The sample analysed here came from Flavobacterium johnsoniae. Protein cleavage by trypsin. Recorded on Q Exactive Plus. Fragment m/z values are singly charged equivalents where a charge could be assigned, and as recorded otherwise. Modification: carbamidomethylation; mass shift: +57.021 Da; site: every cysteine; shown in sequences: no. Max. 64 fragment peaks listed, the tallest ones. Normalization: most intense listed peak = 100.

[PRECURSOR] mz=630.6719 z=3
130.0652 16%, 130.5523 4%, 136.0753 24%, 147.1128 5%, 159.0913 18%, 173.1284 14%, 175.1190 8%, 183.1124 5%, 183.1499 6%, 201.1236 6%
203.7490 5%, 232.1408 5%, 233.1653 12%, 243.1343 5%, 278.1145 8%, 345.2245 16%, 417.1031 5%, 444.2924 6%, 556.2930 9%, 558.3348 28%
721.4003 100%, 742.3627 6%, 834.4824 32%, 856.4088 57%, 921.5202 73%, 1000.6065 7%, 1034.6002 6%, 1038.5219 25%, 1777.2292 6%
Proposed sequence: LAHSFWNISIYNVLGR (prob. 99%)
Modified residues: none
Formula: C89H132N24O22
Monoisotopic mass: 1888.9948 Da
Intensity explained: 86%
Bonds covered: 11 of 15
From protein: TonB-dependent receptor, plug (Fjoh_1438, A5FJZ8)
Organism: Flavobacterium johnsoniae
Precursor neutral mass: 1888.994 Da
Explained peaks:
  136.0753 Y immonium
  159.0913 W immonium
  173.1284 int. IS-CO
  175.1190 y_1
  183.1124 int. IS-H2O
  201.1236 int. IS
  232.1408 y_2
  278.1145 int. YN
  345.2245 y_3
  444.2924 y_4
  556.2930 b_5
  558.3348 y_5
  721.4003 y_6
  742.3627 b_6
  834.4824 y_7
  856.4088 b_7
  921.5202 y_8
  1034.6002 y_9
  1038.5219 b_9-H2O